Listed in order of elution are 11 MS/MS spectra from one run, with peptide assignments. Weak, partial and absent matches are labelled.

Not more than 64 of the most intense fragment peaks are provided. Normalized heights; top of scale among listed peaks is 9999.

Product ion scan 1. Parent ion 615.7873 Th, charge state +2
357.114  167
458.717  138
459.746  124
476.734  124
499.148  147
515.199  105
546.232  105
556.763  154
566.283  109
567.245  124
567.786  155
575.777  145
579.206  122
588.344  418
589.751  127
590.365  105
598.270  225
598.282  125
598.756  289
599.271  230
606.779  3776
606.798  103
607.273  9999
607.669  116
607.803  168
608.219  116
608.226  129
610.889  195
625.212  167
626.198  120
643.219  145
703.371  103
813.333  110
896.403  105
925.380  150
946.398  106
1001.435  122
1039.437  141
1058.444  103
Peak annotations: 588.344 is y5 | 703.371 is y6 +D | 946.398 is y7 +Y[Phospho] | 643.219 is b4 | 625.212 is b4-H2O | 626.198 is b4-NH3 | 357.114 is b5-NH3^2 | 925.380 is b7-NH3 | 1039.437 is b8-NH3 | 606.779 is parent-H2O^2 | 607.273 is parent-NH3^2
What it could be:
* QRY[Phospho]DSVINR [probable]
Precursor mass error: +3.8 ppm; Protein's organism: Homo sapiens

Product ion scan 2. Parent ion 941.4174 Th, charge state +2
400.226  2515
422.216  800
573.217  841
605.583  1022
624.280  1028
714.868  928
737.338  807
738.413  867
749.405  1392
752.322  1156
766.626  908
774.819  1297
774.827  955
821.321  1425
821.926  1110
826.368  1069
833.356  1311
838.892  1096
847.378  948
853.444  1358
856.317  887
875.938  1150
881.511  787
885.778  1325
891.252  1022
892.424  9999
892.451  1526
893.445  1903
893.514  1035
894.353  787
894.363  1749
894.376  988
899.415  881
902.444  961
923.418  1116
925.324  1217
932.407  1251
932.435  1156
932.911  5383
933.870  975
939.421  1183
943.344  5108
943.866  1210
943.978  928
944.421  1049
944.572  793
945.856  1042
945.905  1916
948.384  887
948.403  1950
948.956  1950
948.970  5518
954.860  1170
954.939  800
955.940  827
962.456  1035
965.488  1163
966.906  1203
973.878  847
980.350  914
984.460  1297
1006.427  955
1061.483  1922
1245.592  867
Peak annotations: 400.226 is y3 +PQR | 1061.483 is y9 | 847.378 is y15^2 | 892.424 is parent-H3PO4^2 | 932.407 is parent-H2O^2 | 932.911 is parent-NH3^2
What it could be:
* STPLASPS[Phospho]PSPGRS[Phospho]PQR [outside chance]
* STPLASPSPS[Phospho]PGRS[Phospho]PQR [outside chance]
* STPLAS[Phospho]PSPSPGRS[Phospho]PQR [outside chance]
Same sequence; the site is what is uncertain.

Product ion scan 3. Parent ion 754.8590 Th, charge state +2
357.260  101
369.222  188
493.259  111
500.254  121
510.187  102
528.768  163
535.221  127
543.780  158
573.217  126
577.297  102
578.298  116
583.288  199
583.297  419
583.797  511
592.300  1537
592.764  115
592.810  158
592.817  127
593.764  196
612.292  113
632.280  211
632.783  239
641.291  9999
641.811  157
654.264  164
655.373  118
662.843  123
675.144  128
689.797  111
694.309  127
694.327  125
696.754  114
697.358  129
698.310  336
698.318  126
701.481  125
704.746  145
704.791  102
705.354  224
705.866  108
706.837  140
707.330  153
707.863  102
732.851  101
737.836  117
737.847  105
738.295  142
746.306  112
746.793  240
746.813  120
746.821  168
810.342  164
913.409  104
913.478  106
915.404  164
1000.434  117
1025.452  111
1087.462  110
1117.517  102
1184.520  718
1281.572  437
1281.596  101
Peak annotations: 698.310 is y6 | 913.409 is y9 +GGT | 1000.434 is y10 +S | 1087.462 is y11 +S | 1184.520 is y12 +P | 592.764 is y12^2 | 1281.572 is y13 +P | 641.291 is y13^2 | 543.780 is y12-H3PO4^2 | 592.300 is y13-H3PO4^2 | 632.280 is y13-H2O^2 | 689.797 is y14-NH3^2 | 578.298 is b6-H2O | 705.866 is parent-H3PO4^2 | 632.783 is y13-H2O^2+i
What it could be:
* INPPSSGGTSSS[Phospho]PIK [uncertain]
* INPPSSGGTSS[Phospho]SPIK [outside chance]
* INPPSSGGTS[Phospho]SSPIK [outside chance]
Same sequence; the site is what is uncertain.
Protein's organism: Homo sapiens

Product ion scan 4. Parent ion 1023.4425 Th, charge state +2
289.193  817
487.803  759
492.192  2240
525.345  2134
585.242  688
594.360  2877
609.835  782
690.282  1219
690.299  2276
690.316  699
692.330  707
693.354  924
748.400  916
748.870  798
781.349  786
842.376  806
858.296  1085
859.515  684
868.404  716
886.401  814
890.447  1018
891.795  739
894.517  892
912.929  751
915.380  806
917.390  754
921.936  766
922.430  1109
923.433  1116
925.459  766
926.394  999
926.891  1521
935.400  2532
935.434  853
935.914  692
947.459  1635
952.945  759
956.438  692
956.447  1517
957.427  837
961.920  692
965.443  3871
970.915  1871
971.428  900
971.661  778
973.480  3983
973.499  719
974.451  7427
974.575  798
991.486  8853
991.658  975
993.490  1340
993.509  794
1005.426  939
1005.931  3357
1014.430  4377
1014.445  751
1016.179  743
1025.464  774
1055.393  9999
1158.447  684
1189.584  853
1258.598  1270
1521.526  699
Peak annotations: 492.192 is y5 | 690.299 is y7 +PT | 1055.393 is y10 +PTS[Phospho] | 1521.526 is y14 | 525.345 is b5 | 692.330 is b6 +S[Phospho] | 890.447 is b8 +PT | 991.486 is b9 +T | 1189.584 is b11 +PT | 842.376 is b15^2 | 935.400 is b17^2 +GE | 970.915 is b18^2 +A | 957.427 is y10-H3PO4 | 594.360 is b6-H3PO4 | 973.480 is b9-H2O | 1258.598 is b12-H3PO4 | 886.401 is b17-H3PO4^2 | 926.394 is b17-H2O^2 | 926.891 is b17-NH3^2 | 921.936 is b18-H3PO4^2 | 961.920 is b18-H2O^2 | 974.451 is parent-H3PO4^2 | 1014.430 is parent-H2O^2 | 922.430 is b18-H3PO4^2+i
What it could be:
* KPVTVS[Phospho]PTTPTS[Phospho]PTEGEAS [probable]
Precursor mass error: +3.0 ppm; Protein's organism: Homo sapiens

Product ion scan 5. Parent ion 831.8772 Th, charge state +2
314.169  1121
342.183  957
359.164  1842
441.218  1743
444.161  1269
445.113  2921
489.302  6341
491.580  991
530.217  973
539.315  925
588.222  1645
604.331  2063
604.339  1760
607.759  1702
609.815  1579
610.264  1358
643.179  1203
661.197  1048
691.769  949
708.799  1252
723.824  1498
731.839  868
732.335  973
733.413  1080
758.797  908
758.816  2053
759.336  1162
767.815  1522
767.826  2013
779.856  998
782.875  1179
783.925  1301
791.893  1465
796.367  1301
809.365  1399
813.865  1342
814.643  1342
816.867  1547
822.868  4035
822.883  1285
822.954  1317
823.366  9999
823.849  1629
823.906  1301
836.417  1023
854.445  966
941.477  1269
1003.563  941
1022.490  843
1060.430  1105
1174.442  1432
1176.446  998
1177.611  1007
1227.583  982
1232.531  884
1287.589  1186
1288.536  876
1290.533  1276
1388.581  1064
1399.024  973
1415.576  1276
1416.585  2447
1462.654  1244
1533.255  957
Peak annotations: 489.302 is y4 | 604.331 is y5 +D | 609.815 is y10^2 | 445.113 is b3 +SNY[Phospho] | 661.197 is b5 +SE | 530.217 is b8^2 +LRE | 1174.442 is b9 +D | 1415.576 is b11 +IQ | 758.816 is b12^2 +T | 779.856 is y12-NH3^2 | 643.179 is b5-H2O | 782.875 is parent-H3PO4^2 | 822.868 is parent-H2O^2 | 823.366 is parent-NH3^2
What it could be:
* SNY[Phospho]SELREDIQTK [probable]
Precursor mass error: +6.0 ppm; Protein's organism: Homo sapiens

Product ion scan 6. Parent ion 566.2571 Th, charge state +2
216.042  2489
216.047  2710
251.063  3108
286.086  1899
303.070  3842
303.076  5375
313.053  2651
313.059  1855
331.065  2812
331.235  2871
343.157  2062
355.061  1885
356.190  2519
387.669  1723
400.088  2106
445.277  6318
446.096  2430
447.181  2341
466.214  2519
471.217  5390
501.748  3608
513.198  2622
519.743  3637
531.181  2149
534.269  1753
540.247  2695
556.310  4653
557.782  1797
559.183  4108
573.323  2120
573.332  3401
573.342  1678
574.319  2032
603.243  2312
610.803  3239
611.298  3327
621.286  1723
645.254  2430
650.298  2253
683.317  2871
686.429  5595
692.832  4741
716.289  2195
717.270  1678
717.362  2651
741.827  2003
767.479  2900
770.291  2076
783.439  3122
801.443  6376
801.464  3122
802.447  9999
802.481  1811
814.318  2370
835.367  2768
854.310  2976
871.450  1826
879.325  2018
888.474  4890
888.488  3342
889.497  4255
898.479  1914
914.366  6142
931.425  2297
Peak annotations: 331.235 is y3 +LAK | 445.277 is y4 +N | 573.332 is y5 +Q | 686.429 is y6 +L | 801.443 is y7 +D | 888.474 is y8 +S | 331.065 is b2 +Y[Phospho]S | 446.096 is b3 +D | 559.183 is b4 +L | 914.366 is b7 +QNL | 556.310 is y5-NH3 | 783.439 is y7-H2O | 871.450 is y8-NH3 | 313.059 is b2-H2O | 216.042 is a1 | 303.076 is a2 | 531.181 is a4 | 471.217 is int DLQN
What it could be:
* Y[Phospho]SDLQNLAK [secure]
Precursor mass error: -1.1 ppm; Protein's organism: Homo sapiens

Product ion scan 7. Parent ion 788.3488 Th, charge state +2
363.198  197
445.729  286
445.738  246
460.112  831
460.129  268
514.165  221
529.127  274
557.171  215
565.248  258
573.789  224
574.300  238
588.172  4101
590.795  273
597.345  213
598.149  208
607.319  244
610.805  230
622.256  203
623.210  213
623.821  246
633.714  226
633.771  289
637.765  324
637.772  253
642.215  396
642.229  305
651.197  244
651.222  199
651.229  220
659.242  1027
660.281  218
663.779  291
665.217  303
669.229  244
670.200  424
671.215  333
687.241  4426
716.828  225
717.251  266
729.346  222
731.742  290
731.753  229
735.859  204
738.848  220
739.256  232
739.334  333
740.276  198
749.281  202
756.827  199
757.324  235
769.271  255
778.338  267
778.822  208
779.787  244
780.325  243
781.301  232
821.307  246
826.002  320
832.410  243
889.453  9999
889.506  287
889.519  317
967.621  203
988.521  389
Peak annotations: 363.198 is y3 +TSR | 889.453 is y8 | 988.521 is y9 +V | 460.112 is b3 +SY[Phospho]E | 588.172 is b4 +Q | 687.241 is b5 +V | 669.229 is b5-H2O | 659.242 is a5
What it could be:
* SY[Phospho]EQVPPQGFTSR [probable]
Precursor mass error: +4.1 ppm; Protein's organism: Homo sapiens

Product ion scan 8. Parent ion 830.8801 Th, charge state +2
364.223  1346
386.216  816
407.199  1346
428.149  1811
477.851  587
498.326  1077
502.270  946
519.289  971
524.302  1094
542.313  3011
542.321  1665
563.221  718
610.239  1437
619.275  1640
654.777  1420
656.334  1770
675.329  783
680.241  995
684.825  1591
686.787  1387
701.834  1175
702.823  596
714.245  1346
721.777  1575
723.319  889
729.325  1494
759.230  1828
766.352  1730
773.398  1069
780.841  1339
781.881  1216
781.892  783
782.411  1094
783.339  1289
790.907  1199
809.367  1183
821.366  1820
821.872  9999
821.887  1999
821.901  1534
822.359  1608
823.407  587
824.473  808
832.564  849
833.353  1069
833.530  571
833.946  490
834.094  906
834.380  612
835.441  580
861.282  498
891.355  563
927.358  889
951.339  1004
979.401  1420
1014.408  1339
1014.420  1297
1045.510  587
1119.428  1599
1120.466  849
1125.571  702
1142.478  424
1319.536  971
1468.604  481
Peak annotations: 542.313 is y4 | 1014.420 is y7 +Y[Phospho]ND | 1142.478 is y8 +Q | 684.825 is y10^2 +LL | 766.352 is y11^2 +Y | 519.289 is b4 | 1119.428 is b8 | 524.302 is y4-H2O | 563.221 is y8-NH3^2 | 619.275 is y9-H2O^2 | 1468.604 is b11-H2O | 781.892 is parent-H3PO4^2 | 821.872 is parent-H2O^2 | 822.359 is parent-NH3^2
What it could be:
* EYLLQY[Phospho]NDPNRR [probable]
Precursor mass error: +3.0 ppm; Protein's organism: Homo sapiens

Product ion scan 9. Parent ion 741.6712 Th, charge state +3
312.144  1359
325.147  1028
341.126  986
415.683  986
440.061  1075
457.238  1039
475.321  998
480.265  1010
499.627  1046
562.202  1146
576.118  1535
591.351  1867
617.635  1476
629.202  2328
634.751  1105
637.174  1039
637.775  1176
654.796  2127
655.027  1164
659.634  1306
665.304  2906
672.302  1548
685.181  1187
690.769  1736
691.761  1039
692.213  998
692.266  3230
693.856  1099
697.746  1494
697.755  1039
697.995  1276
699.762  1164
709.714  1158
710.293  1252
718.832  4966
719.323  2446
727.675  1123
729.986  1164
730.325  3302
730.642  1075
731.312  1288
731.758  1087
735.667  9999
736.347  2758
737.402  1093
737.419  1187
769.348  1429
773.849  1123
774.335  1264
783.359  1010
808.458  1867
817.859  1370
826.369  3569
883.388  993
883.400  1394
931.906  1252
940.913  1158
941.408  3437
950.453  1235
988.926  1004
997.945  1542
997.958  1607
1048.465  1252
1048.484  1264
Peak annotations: 475.321 is y4 | 737.419 is y6 +FD | 808.458 is y7 +A | 654.796 is y10^2 +Y[Phospho]QE | 718.832 is y12^2 +GA | 826.369 is y14^2 +SQ | 883.388 is y15^2 +N | 940.913 is y16^2 +D | 665.304 is y17^3 +I | 773.849 is y13-H2O^2 | 774.335 is y13-NH3^2 | 817.859 is y14-NH3^2 | 931.906 is y16-H2O^2 | 988.926 is y17-NH3^2 | 769.348 is b7-H2O | 735.667 is parent-H2O^3
What it could be:
* QTIDNSQGAY[Phospho]QEAFDISKK [probable]
Precursor mass error: +1.1 ppm; Protein's organism: Homo sapiens

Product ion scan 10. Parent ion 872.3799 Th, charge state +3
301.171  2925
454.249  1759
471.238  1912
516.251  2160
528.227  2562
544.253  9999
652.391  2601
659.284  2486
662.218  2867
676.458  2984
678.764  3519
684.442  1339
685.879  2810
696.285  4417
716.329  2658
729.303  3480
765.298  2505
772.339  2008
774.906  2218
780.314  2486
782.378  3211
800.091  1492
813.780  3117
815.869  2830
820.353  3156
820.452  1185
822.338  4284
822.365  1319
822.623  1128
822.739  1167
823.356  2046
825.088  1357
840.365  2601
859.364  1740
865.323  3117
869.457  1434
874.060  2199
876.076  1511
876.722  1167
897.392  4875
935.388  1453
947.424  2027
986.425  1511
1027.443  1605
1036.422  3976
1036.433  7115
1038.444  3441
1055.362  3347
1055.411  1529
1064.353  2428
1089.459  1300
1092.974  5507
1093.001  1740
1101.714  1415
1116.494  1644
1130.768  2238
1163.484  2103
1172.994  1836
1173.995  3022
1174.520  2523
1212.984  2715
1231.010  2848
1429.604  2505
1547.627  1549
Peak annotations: 1089.459 is y9 | 772.339 is y14^2 | 815.869 is y15^2 +S | 897.392 is y16^2 +Y | 1036.433 is y18^2 +DY | 1092.974 is y19^2 +I | 1172.994 is y20^2 +C[Carbamidomethyl] | 544.253 is b5 | 659.284 is b6 +D | 822.338 is b7 +Y | 1429.604 is b13 | 1163.484 is b21^2 | 716.329 is y7-NH3 | 1027.443 is y18-H2O^2 | 1055.411 is b9-NH3
What it could be:
* GVNC[Carbamidomethyl]IDYYSGGDKPY[Phospho]LISGADDR [probable]
Precursor mass error: +5.0 ppm; Protein's organism: Homo sapiens

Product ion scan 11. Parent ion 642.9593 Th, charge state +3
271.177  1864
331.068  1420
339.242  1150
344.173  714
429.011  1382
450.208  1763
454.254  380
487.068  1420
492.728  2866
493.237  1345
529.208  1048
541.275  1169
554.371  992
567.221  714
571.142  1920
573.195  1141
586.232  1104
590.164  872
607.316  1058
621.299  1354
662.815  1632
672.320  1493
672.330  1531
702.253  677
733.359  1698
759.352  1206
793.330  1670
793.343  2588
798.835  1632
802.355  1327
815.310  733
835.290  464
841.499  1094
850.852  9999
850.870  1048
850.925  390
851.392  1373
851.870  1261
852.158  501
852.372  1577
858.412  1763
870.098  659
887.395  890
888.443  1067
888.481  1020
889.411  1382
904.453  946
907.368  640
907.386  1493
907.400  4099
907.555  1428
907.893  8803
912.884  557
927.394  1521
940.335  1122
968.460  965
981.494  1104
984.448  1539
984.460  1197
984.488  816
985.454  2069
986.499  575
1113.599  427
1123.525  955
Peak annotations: 887.395 is y6 | 984.460 is y7 +P | 492.728 is y7^2 | 621.299 is y9^2 +EK | 793.343 is y11^2 +Y[Phospho]T | 850.852 is y12^2 +D | 907.400 is y13^2 +L | 815.310 is b6 | 271.177 is y2-NH3 | 662.815 is y10-H2O^2 | 567.221 is b4-H2O | 573.195 is int LDY[Phospho]T
What it could be:
* LLDY[Phospho]TEKPLY[Phospho]ENLR [probable]
* LLDYT[Phospho]EKPLY[Phospho]ENLR [outside chance]
Same sequence; the site is what is uncertain.
Precursor mass error: -0.9 ppm; Protein's organism: Homo sapiens

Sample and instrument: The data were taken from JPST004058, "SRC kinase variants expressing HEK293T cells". The origin of the sample is Homo sapiens. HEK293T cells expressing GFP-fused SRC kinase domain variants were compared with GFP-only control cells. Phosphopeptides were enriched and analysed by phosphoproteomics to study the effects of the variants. The sample: strain: HEK293T; material: cell lysate; extract: TiO2 phosphopeptide enrichment. Protease used: trypsin.